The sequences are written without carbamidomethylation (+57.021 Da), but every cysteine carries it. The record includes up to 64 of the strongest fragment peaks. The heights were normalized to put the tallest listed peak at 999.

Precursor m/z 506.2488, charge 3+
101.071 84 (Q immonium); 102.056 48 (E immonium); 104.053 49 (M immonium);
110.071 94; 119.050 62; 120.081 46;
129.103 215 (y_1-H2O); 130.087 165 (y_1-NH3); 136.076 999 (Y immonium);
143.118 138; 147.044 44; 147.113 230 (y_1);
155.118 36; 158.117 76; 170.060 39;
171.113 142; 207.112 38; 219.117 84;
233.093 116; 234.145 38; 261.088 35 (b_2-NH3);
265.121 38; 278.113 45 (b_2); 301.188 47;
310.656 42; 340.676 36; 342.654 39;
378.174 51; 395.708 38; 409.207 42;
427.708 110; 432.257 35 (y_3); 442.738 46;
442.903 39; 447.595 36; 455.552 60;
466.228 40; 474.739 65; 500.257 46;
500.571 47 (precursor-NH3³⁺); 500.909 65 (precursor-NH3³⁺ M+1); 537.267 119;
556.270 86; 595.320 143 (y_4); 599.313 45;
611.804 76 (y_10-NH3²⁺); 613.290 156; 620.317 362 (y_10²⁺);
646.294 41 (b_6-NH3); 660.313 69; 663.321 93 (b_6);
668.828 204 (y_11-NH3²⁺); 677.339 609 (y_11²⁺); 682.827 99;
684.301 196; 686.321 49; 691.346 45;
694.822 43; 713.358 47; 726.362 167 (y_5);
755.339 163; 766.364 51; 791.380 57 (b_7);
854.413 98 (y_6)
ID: YNSRAAQMYREK 99%
Error: -0.4 ppm; Matched intensity: 57%; Cleavages seen: 7 of 11; Order not fixed by the main ion series: S3-A6, R10-E11

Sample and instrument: The biological material was derived from Homo sapiens. Conditions of this sample: method: Q Exactive, LC-MS/MS. The protein sample was treated with trypsin for digestion. For these spectra the fragmentation method was HCD.